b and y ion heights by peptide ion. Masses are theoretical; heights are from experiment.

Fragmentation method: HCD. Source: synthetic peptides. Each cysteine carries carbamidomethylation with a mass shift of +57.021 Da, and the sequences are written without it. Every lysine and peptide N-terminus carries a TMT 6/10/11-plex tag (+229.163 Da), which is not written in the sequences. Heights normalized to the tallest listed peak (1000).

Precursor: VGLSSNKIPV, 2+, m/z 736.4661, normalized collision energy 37
572.858 (1000) [b7 2+]
629.400 (810) [b8 2+]
329.239 (170) [b1]
215.139 (130) [y2]
499.344 (100) [b3]
386.260 (90) [b2]
572.350 (90) [y9 2+]
1143.693 (70) [y9]
586.376 (60) [b4]
1144.709 (60) [b7]
787.451 (50) [b6]
673.408 (40) [b5]
973.588 (40) [y7]
677.927 (30) [b9 2+]
685.481 (30) [y4]
886.556 (30) [y6]
1086.672 (20) [y8]
1257.793 (20) [b8]
328.223 (10) [y3]
799.524 (10) [y5]

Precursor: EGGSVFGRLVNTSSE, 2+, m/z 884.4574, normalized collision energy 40
659.356 (1000) [b5]
359.213 (720) [b1]
560.288 (700) [b4]
510.277 (420) [b8 2+]
235.092 (300) [y2]
806.425 (290) [b6]
416.234 (220) [b2]
473.256 (220) [b3]
863.446 (190) [b7]
148.060 (180) [y1]
1409.702 (150) [y14]
673.375 (100) [b11 2+]
962.490 (100) [y9]
1109.559 (90) [y10]
322.124 (80) [y3]
566.819 (70) [b9 2+]
616.353 (70) [b10 2+]
810.931 (50) [b14 2+]
1208.627 (50) [y11]
723.899 (40) [b12 2+]
767.415 (40) [b13 2+]
423.172 (30) [y4]
905.469 (30) [y8]
1019.547 (30) [b8]
1295.659 (30) [y12]
1352.680 (30) [y13]
537.215 (20) [y5]
636.284 (10) [y6]

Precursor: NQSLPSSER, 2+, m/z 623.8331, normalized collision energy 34
672.388 (1000) [b4]
175.119 (660) [y1]
559.304 (330) [b3]
575.278 (320) [y5]
1072.547 (300) [b8]
344.213 (240) [b1]
775.394 (200) [y7]
472.272 (190) [b2]
903.453 (190) [y8]
688.362 (90) [y6]
856.473 (90) [b6]
943.505 (90) [b7]
391.194 (40) [y3]
478.226 (40) [y4]
769.441 (40) [b5]
304.162 (30) [y2]

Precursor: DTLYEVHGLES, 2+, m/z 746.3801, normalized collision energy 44
559.329 (1000) [b3]
851.435 (940) [b5]
446.245 (680) [b2]
722.392 (660) [b4]
345.197 (440) [b1]
950.503 (170) [b6]
106.050 (30) [y1]
544.285 (30) [b7 2+]
572.795 (20) [b8 2+]
235.092 (10) [y2]

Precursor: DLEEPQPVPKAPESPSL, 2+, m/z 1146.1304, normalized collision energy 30
716.366 (1000) [b4]
1154.662 (670) [y9]
1137.599 (570) [b8]
831.977 (530) [b11 2+]
587.324 (420) [b3]
941.478 (350) [b6]
796.458 (290) [b10 2+]
988.541 (290) [b14 2+]
945.025 (250) [b13 2+]
345.197 (240) [b1]
629.314 (200) [y6]
1350.783 (170) [y11]
316.187 (160) [y3]
458.281 (160) [b2]
1575.894 (140) [y13]
700.351 (100) [y7]
403.219 (90) [y4]
788.451 (70) [y13 2+]
813.419 (60) [b5]
1080.583 (50) [b16 2+]
675.895 (40) [y11 2+]
1038.531 (40) [b7]
1662.947 (40) [b11]
1057.609 (30) [y8]
1591.910 (30) [b10]
219.134 (20) [y2]
880.503 (20) [b12 2+]
1704.937 (20) [y14]
577.835 (10) [y9 2+]
1253.730 (10) [y10]

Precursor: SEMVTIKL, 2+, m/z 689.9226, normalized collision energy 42
577.285 (1000) [b3]
446.245 (910) [b2]
777.401 (730) [b5]
676.354 (630) [b4]
489.360 (620) [y2]
703.492 (390) [y4]
317.202 (320) [b1]
602.444 (240) [y3]
890.485 (200) [b6]
624.375 (170) [b7 2+]
802.560 (130) [y5]
933.600 (90) [y6]
1062.643 (70) [y7]

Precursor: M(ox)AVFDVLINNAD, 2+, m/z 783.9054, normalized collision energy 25
1021.559 (1000) [b7]
908.475 (790) [b6]
1134.643 (640) [b8]
433.168 (370) [y4]
809.406 (360) [b5]
546.252 (140) [y5]
319.125 (130) [y3]
547.311 (130) [b3]
1248.686 (100) [b9]
659.336 (80) [y6]
694.380 (80) [b4]

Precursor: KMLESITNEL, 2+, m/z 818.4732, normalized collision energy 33
752.926 (1000) [b9 2+]
688.405 (600) [b8 2+]
524.317 (570) [b5 2+]
631.383 (550) [b7 2+]
580.859 (480) [b6 2+]
1047.627 (160) [b5]
960.595 (130) [b4]
1160.711 (120) [b6]
831.553 (80) [b3]
1261.759 (70) [b7]
375.187 (60) [y3]
261.145 (50) [y2]
476.235 (50) [y4]
587.428 (50) [b1]
132.102 (30) [y1]

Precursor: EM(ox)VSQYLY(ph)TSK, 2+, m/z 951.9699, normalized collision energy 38
920.469 (1000) [y5]
359.213 (650) [b1]
376.276 (430) [y1]
463.308 (350) [y2]
564.355 (340) [y3]
506.248 (190) [b2]
807.385 (180) [y4]
1083.532 (140) [y6]
1298.623 (100) [y8]
605.317 (80) [b3]
820.407 (80) [b5]
983.471 (60) [b6]
692.349 (50) [b4]
1096.555 (40) [b7]
1397.692 (20) [y9]
1211.591 (10) [y7]